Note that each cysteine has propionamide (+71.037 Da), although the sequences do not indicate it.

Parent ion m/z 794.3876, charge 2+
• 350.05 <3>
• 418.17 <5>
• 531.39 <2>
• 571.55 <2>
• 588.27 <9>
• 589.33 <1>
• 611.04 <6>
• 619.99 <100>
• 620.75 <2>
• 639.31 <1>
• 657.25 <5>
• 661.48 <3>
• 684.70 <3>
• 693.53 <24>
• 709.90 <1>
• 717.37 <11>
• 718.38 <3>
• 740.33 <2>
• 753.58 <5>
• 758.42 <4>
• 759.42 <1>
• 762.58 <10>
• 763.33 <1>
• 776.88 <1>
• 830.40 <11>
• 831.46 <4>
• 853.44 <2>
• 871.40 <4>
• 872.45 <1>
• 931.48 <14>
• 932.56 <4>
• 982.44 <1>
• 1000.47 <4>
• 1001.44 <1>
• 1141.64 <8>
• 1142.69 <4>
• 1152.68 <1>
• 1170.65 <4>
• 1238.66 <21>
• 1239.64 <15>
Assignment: no reliable match

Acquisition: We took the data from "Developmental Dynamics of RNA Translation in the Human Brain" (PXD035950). This one is from Homo sapiens. Experimental condition: material: neurons. Enzymatic digestion was performed using trypsin. How were the spectra acquired? On LTQ Orbitrap Velos, using CID. Low-resolution MS/MS; allow 0.5 m/z on fragment masses.